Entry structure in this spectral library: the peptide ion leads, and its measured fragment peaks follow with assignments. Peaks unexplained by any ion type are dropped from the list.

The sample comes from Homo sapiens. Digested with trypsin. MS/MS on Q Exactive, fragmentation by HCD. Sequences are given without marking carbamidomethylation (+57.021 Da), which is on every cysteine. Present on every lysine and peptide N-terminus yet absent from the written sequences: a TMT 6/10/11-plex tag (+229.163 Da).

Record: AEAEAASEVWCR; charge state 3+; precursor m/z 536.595
158.0923	7	y1-NH3
159.0915	19	immonium W
175.1189	34	y1
189.0869	7	SE-CO internal
217.0822	11	SE internal
230.1701	44	whole tag
301.2065	9	b1
318.1229	16	y2-NH3
335.1494	17	y2
430.2497	31	b2
473.2937	8	a3
501.2864	43	b3
504.2020	8	y3-NH3
521.2288	40	y3
602.3352	21	a4
620.2974	33	y4
630.3294	100	b4
673.3726	7	a5
701.3663	47	b5
749.3370	13	y5
772.4040	14	b6
836.3701	22	y6
841.4236	9	b7-H2O
Conf.: 0.99

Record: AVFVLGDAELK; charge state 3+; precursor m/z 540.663
120.0810	23	immonium F
171.1125	7	LG internal
173.0920	3	AE-CO internal
201.0868	10	AE internal
230.1700	41	whole tag
273.2119	8	a1
286.1393	13	LGD internal
301.2071	20	b1
372.2799	9	a2
376.2753	91	y1
400.2755	36	b2
489.3593	55	y2
519.3490	11	a3
547.3440	100	b3
600.3912	7	y3-H2O
618.4027	22	y3
646.4114	96	b4
689.4377	4	y4
731.5005	2	a5
759.4988	15	b5
816.5181	3	b6
861.4892	7	y6
931.5466	16	b7
Conf.: 0.99

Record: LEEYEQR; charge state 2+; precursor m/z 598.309
136.0755	16	immonium Y
158.0923	19	y1-NH3
175.1188	66	y1
230.1700	100	whole tag
286.1507	11	y2-NH3
303.1773	39	y2
472.2967	15	b2
573.3428	17	a3
595.2834	12	y4
601.3395	44	b3
764.4030	26	b4
893.4453	21	b5
Conf.: 0.99